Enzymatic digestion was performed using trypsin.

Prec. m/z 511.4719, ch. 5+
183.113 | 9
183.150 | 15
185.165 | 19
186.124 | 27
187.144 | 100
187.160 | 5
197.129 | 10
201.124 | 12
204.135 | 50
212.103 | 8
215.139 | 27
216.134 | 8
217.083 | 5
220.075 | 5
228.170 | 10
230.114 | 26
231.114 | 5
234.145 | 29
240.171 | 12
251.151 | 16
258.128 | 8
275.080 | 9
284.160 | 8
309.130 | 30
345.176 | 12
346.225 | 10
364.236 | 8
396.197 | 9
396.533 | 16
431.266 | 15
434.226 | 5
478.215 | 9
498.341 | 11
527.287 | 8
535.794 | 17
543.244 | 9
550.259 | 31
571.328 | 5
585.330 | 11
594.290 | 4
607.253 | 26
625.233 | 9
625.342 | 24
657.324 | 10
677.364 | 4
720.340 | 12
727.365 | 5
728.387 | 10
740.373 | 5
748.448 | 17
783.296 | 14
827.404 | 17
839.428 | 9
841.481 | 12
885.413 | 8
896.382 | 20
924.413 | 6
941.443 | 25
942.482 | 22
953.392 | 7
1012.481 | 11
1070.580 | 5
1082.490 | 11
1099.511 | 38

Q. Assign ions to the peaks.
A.
204.135  y2
431.266  y4
216.134  y4++
625.342  y5
740.373  y6
827.404  y7
941.443  y8
1012.481  y9
1099.511  y10
550.259  y10++
657.324  y12++
228.170  b2
728.387  b7
841.481  b8
1070.580  b10
535.794  b10++
585.330  b11++
186.124  y2-H2O
924.413  y8-NH3
1082.490  y10-NH3
527.287  b10-NH3++

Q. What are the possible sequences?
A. KVGGKEEITQVATISANSDH[Carbamidomethyl]NIGK
Estimated confidence: 90%

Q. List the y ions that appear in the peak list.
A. y2, y4, y5, y6, y7, y8, y9, y10 and y12.